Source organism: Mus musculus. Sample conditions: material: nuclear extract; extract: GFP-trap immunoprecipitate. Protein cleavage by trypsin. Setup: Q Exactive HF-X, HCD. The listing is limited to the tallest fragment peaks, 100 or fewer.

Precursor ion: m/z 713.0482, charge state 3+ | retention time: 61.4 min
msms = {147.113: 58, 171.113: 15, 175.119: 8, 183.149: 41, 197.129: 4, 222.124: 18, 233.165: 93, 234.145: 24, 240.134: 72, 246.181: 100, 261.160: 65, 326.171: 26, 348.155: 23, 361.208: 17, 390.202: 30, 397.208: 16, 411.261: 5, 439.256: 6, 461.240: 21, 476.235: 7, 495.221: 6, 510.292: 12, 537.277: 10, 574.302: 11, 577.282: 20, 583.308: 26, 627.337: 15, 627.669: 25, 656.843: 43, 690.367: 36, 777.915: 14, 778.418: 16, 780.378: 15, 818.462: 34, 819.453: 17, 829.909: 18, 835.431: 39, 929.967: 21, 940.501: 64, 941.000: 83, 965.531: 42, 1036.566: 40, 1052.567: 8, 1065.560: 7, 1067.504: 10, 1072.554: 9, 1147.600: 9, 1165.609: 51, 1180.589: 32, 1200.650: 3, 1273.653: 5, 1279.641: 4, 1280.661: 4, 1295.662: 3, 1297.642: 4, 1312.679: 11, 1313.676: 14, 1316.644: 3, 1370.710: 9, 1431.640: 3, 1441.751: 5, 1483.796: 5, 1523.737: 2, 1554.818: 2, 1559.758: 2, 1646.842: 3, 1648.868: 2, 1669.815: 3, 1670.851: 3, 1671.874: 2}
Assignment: EKPIDLQNFGLRTDIYSK
ID confidence: almost certain, 99%
Precursor error: +0.6 ppm
Backbone bonds with an ion: 10 of 17
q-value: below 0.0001
Neutral mass: 2136.123 Da
Interpreted peaks: 147.113: y1, 234.145: y2, 240.134: b2-H2O, 326.171: int(PID), 397.208: y3, 439.256: int(PIDL), 461.240: b8-NH3^2+, 510.292: y4, 583.308: b5, 627.337: y16^3+, 627.669: y16^3+ isotope, 777.915: y13^2+, 778.418: y13^2+ isotope, 835.431: y14^2+, 940.501: y16^2+, 941.000: y16^2+ isotope, 1052.567: y9, 1295.662: y11-H2O, 1313.676: y11, 1441.751: y12, 1554.818: y13
Probable co-eluting peptide: IFEAFKLTDDVK/2 at m/z 713.39, with 246.181: y2, 261.160: b2, 361.208: y3, 390.202: b3, 476.235: y4, 577.282: y5, 690.367: y6, 818.462: y7, 965.531: y8, 1036.566: y9, 1065.560: b9, 1165.609: y10, 1180.589: b10, 1312.679: y11